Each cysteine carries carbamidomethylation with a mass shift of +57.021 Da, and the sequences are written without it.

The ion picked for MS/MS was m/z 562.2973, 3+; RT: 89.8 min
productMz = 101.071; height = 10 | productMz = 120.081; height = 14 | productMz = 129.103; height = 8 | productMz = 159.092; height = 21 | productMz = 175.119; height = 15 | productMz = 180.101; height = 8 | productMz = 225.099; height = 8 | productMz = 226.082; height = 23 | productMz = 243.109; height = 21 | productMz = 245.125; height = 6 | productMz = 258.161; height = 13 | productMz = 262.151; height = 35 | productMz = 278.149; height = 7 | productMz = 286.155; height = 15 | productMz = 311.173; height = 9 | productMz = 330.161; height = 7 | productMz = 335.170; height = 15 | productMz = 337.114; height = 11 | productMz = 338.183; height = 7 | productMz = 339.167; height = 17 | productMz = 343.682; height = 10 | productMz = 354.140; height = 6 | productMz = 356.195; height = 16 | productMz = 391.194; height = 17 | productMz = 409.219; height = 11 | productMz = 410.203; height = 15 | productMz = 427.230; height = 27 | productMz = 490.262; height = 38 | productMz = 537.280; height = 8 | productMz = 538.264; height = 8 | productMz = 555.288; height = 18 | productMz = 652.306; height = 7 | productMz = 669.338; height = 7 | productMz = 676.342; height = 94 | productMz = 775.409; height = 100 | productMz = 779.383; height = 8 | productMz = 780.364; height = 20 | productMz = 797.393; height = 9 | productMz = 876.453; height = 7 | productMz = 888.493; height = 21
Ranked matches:
* QNLAQNQIVWVESR, secure
Chemical formula: C73H117N23O23; Monoisotopic mass: 1683.8693 Da; Error: +0.5 ppm; Matched intensity: 87%; Bond coverage: 12 of 13; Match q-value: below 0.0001; From protein: Nitrate reductase (napA, A0AAI8QH72); Stretches of unproven order: Q1-N2
Labelled peaks:
101.071	a1
159.092	imm(W)
175.119	y1
225.099	b2-H2O
226.082	b2-NH3
243.109	b2
245.125	y2-NH3
258.161	internal VW-CO
262.151	y2
286.155	internal VW
330.161	y5-NH3++
338.183	b3-H2O
339.167	b3-NH3
356.195	b3
391.194	y3
409.219	b4-H2O
410.203	b4-NH3
427.230	b4
490.262	y4
537.280	b5-H2O
538.264	b5-NH3
555.288	b5
652.306	b6-NH3
669.338	b6
676.342	y5
775.409	y6
779.383	b7-H2O
780.364	b7-NH3
797.393	b7
888.493	y7

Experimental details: Taxonomy: Helicobacter cinaedi CCUG 18818 = ATCC BAA-847. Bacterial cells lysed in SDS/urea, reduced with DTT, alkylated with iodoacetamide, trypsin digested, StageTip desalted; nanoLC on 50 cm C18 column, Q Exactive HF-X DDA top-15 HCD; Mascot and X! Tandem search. The sample: strain: ATCC BAA-847. The proteins had been digested by trypsin.